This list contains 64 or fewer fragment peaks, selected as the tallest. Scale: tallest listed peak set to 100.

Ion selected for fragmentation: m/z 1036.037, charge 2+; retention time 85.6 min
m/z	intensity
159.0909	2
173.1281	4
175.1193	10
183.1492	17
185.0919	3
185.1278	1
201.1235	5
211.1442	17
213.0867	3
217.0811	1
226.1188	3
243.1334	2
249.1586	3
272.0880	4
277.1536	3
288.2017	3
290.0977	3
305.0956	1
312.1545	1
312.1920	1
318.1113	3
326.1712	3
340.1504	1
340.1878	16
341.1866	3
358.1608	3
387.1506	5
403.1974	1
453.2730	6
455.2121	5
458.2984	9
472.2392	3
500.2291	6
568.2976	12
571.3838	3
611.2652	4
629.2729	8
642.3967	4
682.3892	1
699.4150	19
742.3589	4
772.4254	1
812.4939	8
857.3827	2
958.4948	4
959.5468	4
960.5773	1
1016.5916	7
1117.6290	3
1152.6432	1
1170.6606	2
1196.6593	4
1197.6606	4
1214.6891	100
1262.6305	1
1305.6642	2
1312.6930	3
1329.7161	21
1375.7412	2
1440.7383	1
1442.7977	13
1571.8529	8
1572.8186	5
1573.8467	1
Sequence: SSDPLELDPTGFIGPSGLLR
Assignment confidence: 99%
PTMs: none
Molecular formula: C92H147N23O31
Intensity explained: 83%
Bonds covered: 13 of 19
Protein match: Uncharacterized conserved protein, circularly permuted ATPgrasp superfamily (SAMN04488557_3178, A0A1I7NS95)
Protein positions: 296-315
Order taken from the database: S1-D3, G11-F12, P15-L18
Ions assigned:
1214.6891	y12
1329.7161	y13
699.4150	y7
183.1492	int(PL-CO)
211.1442	int(PL)
340.1878	int(PLE)
1442.7977	y14
568.2976	int(PLELD)
175.1193	y1
812.4939	y8
629.2729	b6
1571.8529	y15
1016.5916	y10
453.2730	int(PLEL)
500.2291	b5
455.2121	int(DPLE)
387.1506	b4
642.3967	y6
1197.6606	y12-NH3
742.3589	b7
611.2652	b6-H2O
272.0880	b3-H2O
1196.6593	y12-H2O
290.0977	b3
358.1608	int(ELD)
1117.6290	y11
472.2392	a5
1312.6930	y13-NH3
185.0919	int(PS)
326.1712	int(DPL)
213.0867	int(DP)
288.2017	y2
857.3827	b8
243.1334	int(LE)
340.1504	int(ELD-H2O)
403.1974	int(PTGF)
682.3892	y7-NH3

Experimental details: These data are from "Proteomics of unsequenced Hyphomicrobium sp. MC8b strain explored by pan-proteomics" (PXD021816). organism=Hyphomicrobium sp. MC8b. Recorded for this sample: strain: MC8b; material: cells; medium: mineral minimal medium; time: exponential phase; genome: PRJEB40967. Digestion enzyme: trypsin. The instrument in this experiment was Q Exactive HF.